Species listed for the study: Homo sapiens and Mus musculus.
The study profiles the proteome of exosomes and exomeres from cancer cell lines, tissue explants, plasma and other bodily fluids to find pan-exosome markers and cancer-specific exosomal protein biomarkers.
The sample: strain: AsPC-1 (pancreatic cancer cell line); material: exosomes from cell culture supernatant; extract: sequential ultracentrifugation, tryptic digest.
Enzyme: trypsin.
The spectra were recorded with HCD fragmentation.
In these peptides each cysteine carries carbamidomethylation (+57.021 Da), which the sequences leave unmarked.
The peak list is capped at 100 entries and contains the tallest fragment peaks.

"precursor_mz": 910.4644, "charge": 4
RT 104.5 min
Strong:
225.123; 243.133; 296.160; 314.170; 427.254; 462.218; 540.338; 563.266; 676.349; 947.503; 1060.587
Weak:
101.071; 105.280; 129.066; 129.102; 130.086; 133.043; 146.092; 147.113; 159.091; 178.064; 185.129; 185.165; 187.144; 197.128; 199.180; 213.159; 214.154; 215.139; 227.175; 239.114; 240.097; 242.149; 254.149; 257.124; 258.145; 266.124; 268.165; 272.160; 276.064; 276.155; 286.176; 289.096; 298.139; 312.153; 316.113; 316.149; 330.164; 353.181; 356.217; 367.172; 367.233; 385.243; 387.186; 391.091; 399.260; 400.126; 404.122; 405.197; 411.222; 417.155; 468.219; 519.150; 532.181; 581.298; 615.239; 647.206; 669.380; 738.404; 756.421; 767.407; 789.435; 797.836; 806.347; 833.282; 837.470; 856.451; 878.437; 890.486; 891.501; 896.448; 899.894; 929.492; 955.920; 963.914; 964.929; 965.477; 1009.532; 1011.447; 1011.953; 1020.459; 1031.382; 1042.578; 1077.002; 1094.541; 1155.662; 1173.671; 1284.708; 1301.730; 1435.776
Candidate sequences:
  [Formyl]-LTALIESVLTTHQPTWDDCQQLLGTLLTGEEK | probable
PTMs: formylation on the N-terminus; Formula: C159H256N40O55S; Precursor mass error: +2.7 ppm; Intensity explained: 89%; Bonds covered: 18 of 31; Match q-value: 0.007
Peak annotations:
m/z 314.170: b3
m/z 427.254: b4
m/z 947.503: y9
m/z 296.160: b3-H2O
m/z 243.133: b2
m/z 1060.587: y10
m/z 540.338: b5
m/z 225.123: b2-H2O
m/z 563.266: y5
m/z 676.349: y6
m/z 462.218: y4
m/z 1173.671: y11
m/z 890.486: y8
m/z 789.435: y7
m/z 837.470: b8-H2O
m/z 276.155: y2
m/z 101.071: imm(Q)
m/z 929.492: y9-H2O
m/z 669.380: b6
m/z 159.091: imm(W)
m/z 215.139: a2
m/z 286.176: a3
m/z 185.165: internal VL-CO
m/z 738.404: b7-H2O
m/z 199.180: internal LI-CO
m/z 417.155: internal CQQ
m/z 1042.578: y10-H2O
m/z 257.124: internal QQ
m/z 227.175: internal LI
m/z 289.096: internal CQ
m/z 258.145: y2-H2O
m/z 147.113: y1
m/z 133.043: imm(C(cam))
m/z 254.149: internal LGT-H2O
m/z 213.159: internal VL
m/z 468.219: internal TTHQ
m/z 239.114: internal TH
m/z 387.186: y3-H2O
m/z 242.149: internal QL
m/z 129.102: y1-H2O
m/z 272.160: internal LGT
m/z 1301.730: y12
m/z 519.150: internal DDCQ
m/z 405.197: y3
m/z 399.260: a4
m/z 276.064: internal DC
m/z 404.122: internal DCQ
m/z 391.091: internal DDC
m/z 298.139: internal ESV-H2O
m/z 214.154: internal QL-CO
m/z 316.113: internal GEE
m/z 385.243: internal LLGT
m/z 266.124: internal HQ
m/z 330.164: y6-NH3^2
m/z 356.217: internal LIE
m/z 367.172: internal THQ
m/z 1155.662: y11-H2O
m/z 532.181: internal DCQQ
m/z 130.086: y1-NH3
m/z 316.149: internal ESV
m/z 615.239: internal PTWDD
m/z 1284.708: y12-NH3
m/z 1435.776: b13
m/z 185.129: internal AL